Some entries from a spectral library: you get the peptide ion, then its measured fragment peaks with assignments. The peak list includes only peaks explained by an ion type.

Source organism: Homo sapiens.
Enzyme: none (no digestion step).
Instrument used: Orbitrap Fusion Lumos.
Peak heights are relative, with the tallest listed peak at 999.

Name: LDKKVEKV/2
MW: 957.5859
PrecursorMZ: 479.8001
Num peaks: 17
118.087 26 y1
201.124 23 a2
229.119 37 b2
246.182 35 y2
357.214 19 b3
375.225 12 y3
474.294 29 y4
485.310 33 b4
584.378 30 b5
602.389 58 y5
713.422 54 b6
713.457 30 y6-NH3
730.485 255 y6
823.506 21 b7-H2O
841.516 234 b7
845.512 167 y7
958.596 999 prec
Certainty: almost certain, 99%

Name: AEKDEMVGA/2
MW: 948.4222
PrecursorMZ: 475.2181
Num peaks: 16
102.055 51 imm(E)
147.077 965 y2
201.088 90 b2
246.145 133 y3
376.118 111 int(DEM)
444.210 146 b4
504.214 144 int(KDEM)
573.253 280 b5
676.300 295 a6
686.285 98 b6-H2O
704.294 999 b6
749.353 224 y7
775.368 123 a7
785.354 51 b7-H2O
803.364 361 b7
860.384 72 b8
Certainty: almost certain, 99%

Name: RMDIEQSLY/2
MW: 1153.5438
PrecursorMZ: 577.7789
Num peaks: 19
101.071 16 imm(Q)
102.055 18 imm(E)
136.076 91 imm(Y)
173.129 37 int(SL-CO)
182.082 205 y1
201.124 32 int(SL)
295.166 78 y2
403.177 48 b3
516.262 142 b4
645.305 438 b5
745.370 22 a6
755.354 10 b6-H2O
773.364 350 b6
832.402 116 a7
842.386 999 b7-H2O
860.396 908 b7
945.485 251 a8
955.469 54 b8-H2O
973.480 482 b8
Certainty: almost certain, 99%